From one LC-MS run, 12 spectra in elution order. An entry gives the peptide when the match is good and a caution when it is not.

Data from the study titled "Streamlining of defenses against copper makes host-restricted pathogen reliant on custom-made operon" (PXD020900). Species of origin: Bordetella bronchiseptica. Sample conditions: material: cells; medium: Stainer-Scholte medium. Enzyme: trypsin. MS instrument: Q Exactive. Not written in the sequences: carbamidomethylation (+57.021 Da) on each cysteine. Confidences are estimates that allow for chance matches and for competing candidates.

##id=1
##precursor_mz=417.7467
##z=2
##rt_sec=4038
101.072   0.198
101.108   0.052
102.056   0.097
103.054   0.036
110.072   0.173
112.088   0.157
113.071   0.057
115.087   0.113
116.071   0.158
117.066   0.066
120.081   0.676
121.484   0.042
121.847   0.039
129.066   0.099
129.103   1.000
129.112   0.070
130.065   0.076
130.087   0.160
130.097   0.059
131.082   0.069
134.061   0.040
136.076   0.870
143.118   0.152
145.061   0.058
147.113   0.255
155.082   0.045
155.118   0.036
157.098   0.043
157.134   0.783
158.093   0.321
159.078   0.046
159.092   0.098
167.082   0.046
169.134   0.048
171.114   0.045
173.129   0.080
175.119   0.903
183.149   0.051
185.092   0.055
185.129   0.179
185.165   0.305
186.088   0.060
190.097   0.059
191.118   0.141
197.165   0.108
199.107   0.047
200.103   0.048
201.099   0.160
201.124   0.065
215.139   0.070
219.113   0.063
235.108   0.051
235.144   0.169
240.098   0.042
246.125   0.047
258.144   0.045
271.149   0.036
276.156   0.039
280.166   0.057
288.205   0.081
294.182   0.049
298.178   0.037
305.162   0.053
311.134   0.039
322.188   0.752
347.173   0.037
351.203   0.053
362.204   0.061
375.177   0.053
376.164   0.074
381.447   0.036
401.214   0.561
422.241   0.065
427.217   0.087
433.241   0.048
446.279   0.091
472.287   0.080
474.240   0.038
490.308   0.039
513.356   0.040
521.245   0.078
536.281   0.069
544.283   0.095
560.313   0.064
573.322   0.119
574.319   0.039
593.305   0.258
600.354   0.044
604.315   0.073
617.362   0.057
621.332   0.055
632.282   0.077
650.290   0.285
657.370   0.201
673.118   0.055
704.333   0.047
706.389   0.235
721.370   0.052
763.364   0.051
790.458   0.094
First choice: KLGVDFR 0.90
Elemental formula: C38H63N11O10
Theoretical neutral mass: 833.4759 Da
Intensity explained: 26%
Cleavages seen: 5 of 6
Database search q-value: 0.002
From protein: NADH-quinone oxidoreductase, E subunit (nuoE, A0ABR4RPJ9)
Residues: 103-109
Fragment annotation: a1 = 101.108, immonium R-NH3 = 112.088, immonium F = 120.081, immonium R = 129.112, y1-NH3 = 158.093, y1 = 175.119, y2-NH3 = 305.162, y2 = 322.188, y4 = 536.281, y5 = 593.305, y6 = 706.389

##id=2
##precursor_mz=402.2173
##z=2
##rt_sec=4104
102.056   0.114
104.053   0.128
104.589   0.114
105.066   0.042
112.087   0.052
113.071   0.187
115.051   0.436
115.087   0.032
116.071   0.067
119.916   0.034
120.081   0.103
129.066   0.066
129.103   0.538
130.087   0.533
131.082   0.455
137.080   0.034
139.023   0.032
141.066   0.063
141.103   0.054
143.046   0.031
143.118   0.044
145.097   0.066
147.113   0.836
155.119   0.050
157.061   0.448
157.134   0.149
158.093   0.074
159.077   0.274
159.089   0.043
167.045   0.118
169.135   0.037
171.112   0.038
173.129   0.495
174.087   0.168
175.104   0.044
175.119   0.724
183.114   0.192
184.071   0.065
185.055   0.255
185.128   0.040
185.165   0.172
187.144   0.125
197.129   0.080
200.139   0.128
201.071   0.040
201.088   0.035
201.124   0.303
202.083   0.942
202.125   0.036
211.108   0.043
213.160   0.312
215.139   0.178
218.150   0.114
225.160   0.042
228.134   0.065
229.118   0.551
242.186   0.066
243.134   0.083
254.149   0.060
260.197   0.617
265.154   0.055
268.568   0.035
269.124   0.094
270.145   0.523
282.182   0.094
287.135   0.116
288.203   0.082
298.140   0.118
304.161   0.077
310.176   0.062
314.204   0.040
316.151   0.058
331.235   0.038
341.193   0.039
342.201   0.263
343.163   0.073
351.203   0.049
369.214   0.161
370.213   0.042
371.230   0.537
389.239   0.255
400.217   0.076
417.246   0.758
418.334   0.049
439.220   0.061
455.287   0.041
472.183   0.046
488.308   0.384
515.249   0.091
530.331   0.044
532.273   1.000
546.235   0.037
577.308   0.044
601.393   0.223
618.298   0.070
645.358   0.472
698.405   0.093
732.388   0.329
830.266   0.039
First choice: ASLDLER 0.98
Elemental formula: C33H58N10O13
Theoretical neutral mass: 802.4185 Da
Intensity explained: 29%
Cleavages seen: 6 of 6
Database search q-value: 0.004
From protein: Inositol-1-monophosphatase (L490_1502, A0ABR4R913)
Residues: 22-28
Fragment annotation: immonium E = 102.056, immonium R-NH3 = 112.087, a2 = 131.082, b2-H2O = 141.066, y1-NH3 = 158.093, b2 = 159.077, y1 = 175.119, b3-H2O = 254.149, y2-NH3 = 287.135, internal SLD-H2O = 298.140, y2 = 304.161, internal SLD = 316.151, internal LDL = 342.201, y3-NH3 = 400.217, y3 = 417.246, y4-NH3 = 515.249, y4 = 532.273, y5 = 645.358, y6 = 732.388

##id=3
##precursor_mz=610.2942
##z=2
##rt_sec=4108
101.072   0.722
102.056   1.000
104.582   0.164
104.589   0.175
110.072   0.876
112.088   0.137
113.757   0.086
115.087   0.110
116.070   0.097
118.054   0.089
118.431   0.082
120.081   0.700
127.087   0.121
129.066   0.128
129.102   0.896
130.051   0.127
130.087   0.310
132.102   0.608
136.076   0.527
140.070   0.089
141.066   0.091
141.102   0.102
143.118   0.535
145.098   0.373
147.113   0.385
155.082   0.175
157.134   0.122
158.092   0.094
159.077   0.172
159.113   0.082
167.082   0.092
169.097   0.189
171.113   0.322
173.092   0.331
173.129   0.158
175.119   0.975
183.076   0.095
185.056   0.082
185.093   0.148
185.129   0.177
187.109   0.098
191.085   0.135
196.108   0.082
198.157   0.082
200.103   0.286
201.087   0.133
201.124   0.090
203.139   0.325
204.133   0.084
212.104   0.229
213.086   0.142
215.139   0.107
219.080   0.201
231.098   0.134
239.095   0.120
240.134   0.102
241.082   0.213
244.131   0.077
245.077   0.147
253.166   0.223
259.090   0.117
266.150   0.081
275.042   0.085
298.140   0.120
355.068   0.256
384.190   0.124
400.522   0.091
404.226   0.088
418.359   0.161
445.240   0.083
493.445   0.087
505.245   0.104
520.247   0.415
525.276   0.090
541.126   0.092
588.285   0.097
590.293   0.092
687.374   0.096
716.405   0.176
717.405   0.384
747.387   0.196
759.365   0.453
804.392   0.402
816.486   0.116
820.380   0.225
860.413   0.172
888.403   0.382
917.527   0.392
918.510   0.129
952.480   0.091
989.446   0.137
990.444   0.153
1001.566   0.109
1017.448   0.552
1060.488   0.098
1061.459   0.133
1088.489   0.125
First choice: IRTGESDEEAL 0.70
Fragment annotation: immonium E = 102.056, immonium R-NH3 = 112.088, y1 = 132.102, y2-H2O = 185.129, y2 = 203.139, b2-NH3 = 253.166, b7 = 759.365, a8 = 860.413, b8 = 888.403, b9 = 1017.448, a10 = 1060.488, b10 = 1088.489

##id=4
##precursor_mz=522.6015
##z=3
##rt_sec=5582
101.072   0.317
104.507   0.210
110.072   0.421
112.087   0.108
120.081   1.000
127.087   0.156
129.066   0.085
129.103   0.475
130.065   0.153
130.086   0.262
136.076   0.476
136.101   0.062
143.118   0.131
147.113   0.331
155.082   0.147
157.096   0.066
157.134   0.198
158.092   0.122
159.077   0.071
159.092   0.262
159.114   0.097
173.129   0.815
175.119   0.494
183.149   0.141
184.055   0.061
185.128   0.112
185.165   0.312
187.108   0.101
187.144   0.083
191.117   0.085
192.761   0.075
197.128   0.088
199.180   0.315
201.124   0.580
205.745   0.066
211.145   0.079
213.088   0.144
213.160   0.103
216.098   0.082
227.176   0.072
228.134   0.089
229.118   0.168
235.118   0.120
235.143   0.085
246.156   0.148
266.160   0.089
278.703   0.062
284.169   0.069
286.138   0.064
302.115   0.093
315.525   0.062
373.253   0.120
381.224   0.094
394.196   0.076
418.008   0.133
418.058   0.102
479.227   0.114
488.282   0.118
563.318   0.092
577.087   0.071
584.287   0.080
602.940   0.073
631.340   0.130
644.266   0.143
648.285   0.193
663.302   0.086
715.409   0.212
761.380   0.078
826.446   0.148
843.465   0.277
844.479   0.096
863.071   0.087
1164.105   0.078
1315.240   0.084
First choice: IVWDVGHQSYPHK 0.55
Fragment annotation: immonium Q = 101.072, immonium H = 110.072, y1-H2O = 129.103, y1-NH3 = 130.086, immonium Y = 136.076, y1 = 147.113, immonium W = 159.092, a2 = 185.165, y3 2+ = 191.117, b2 = 213.160, y2-H2O = 266.160, y2 = 284.169, y3 = 381.224, y10 2+ = 584.287

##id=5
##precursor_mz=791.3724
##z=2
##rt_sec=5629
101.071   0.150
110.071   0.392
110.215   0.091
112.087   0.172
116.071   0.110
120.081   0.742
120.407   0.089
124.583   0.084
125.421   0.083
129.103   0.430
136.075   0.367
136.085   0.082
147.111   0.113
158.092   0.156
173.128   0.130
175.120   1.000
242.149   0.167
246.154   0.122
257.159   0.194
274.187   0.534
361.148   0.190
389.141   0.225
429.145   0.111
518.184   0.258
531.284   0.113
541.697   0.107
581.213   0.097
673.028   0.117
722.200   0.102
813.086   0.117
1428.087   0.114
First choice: no reliable match

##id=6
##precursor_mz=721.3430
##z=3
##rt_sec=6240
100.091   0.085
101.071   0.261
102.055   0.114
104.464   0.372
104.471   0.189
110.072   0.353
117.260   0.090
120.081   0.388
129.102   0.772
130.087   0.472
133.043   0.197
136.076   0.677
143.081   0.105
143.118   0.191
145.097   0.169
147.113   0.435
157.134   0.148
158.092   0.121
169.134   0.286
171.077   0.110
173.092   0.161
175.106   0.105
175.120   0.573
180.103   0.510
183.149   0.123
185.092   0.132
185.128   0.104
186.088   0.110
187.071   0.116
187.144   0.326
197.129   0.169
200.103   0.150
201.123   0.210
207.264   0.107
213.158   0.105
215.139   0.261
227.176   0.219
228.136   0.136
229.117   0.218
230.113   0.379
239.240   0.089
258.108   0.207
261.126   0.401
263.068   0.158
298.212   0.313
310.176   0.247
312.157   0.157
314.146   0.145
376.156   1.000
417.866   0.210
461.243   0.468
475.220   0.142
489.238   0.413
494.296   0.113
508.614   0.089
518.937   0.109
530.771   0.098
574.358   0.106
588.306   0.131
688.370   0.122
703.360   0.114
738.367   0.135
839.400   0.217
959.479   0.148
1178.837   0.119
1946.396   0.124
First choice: not identified

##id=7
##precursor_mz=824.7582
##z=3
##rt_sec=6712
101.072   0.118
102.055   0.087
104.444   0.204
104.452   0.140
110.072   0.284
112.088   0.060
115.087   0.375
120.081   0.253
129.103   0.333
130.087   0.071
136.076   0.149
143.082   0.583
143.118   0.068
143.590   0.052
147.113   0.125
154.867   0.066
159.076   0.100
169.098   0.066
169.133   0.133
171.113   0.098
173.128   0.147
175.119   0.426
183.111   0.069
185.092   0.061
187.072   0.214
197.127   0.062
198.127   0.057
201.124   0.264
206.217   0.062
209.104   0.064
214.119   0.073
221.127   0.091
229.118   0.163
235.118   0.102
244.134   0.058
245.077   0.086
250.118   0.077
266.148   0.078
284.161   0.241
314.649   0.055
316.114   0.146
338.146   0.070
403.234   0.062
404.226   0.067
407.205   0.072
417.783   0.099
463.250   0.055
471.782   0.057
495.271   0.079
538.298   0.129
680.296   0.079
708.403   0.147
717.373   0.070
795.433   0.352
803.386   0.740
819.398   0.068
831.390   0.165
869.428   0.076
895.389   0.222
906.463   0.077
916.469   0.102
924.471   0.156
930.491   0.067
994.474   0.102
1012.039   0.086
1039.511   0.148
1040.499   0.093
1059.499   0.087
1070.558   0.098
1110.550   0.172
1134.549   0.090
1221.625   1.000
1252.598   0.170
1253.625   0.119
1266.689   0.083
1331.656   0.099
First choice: no confident match

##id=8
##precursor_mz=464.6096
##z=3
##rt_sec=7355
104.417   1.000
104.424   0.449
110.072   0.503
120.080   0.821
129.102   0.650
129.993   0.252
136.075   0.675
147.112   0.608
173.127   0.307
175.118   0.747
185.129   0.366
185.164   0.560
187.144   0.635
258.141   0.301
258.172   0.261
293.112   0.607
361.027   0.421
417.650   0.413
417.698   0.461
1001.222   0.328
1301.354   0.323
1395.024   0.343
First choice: none found

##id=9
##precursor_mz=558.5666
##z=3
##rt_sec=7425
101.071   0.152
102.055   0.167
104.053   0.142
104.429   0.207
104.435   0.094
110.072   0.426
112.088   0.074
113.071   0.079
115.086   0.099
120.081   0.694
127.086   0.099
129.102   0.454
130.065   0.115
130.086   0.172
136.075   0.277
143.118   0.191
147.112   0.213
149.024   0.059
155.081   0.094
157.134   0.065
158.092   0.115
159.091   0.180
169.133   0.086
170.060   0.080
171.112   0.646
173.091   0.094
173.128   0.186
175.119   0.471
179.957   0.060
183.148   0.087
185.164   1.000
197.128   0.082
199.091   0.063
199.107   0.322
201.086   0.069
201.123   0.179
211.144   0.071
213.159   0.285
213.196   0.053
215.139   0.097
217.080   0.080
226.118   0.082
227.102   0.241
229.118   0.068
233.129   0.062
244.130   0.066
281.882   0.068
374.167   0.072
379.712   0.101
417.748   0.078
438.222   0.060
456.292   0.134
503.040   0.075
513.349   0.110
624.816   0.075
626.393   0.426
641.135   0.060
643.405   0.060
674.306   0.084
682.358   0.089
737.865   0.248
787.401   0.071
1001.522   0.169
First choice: not identified

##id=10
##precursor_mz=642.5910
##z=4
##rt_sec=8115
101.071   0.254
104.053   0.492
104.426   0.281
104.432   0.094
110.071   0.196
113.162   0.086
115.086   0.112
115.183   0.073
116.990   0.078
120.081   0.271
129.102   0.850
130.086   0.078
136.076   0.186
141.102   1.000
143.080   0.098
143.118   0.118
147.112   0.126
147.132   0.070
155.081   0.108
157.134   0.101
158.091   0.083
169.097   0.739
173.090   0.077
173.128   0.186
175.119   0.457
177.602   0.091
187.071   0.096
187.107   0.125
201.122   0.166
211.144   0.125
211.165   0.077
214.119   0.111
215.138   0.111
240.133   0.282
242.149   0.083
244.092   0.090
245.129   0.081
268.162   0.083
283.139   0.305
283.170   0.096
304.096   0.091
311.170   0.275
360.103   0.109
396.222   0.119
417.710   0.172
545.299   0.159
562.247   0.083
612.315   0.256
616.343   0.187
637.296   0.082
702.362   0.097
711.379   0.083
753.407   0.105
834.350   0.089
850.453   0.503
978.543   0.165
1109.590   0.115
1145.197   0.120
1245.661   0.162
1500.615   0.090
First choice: unidentified

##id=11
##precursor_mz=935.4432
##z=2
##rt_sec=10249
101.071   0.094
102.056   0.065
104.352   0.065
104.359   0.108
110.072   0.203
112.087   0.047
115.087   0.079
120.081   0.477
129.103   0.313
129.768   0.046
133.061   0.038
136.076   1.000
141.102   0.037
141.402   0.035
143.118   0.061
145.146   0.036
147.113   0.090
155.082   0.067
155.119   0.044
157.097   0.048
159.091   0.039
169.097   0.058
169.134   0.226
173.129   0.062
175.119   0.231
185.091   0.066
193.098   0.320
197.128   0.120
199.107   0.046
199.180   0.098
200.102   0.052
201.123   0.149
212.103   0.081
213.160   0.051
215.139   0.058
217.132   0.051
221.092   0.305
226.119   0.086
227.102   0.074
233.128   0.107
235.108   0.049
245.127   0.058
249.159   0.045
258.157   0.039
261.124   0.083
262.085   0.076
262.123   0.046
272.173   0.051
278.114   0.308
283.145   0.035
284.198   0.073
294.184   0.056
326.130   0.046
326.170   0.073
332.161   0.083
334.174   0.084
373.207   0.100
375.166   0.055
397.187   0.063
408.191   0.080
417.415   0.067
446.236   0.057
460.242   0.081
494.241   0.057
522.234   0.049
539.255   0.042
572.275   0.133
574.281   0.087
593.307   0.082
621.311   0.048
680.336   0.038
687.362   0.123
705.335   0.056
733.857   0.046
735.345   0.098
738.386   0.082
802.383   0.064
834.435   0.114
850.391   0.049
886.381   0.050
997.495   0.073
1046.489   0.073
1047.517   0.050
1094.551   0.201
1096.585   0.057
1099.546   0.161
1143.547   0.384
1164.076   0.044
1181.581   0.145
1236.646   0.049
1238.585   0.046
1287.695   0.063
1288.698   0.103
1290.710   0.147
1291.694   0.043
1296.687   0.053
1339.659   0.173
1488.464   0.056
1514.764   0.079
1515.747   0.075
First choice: no reliable match

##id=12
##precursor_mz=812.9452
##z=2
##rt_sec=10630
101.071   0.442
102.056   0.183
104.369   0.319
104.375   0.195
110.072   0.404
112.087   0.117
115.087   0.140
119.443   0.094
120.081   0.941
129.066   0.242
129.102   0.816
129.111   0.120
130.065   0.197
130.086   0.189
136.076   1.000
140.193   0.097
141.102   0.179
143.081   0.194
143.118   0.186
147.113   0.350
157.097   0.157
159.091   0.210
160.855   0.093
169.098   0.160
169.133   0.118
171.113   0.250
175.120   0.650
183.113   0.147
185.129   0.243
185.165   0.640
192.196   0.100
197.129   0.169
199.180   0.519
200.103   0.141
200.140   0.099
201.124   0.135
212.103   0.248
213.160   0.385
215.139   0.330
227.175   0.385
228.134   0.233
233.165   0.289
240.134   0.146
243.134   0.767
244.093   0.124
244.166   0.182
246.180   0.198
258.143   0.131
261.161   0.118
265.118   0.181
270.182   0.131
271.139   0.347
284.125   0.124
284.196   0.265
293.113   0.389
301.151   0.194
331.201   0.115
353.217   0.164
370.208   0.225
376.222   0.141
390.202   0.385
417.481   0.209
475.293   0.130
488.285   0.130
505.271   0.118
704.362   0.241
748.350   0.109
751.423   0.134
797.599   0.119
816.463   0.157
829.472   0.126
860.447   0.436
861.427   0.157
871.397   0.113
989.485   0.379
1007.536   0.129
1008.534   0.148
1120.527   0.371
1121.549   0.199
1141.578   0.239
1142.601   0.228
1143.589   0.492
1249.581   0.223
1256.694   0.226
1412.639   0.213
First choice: no peptide assigned
Some peaks fit a peptide that may have been co-isolated: VLYEMEGVSEELAR, 2+, precursor 812.89. Ions: y1 = 175.120, b2 = 213.160, b3 = 376.222, y4 = 488.285, y6 = 704.362, y8 = 860.447, y9 = 989.485, y10 = 1120.527, y12 = 1412.639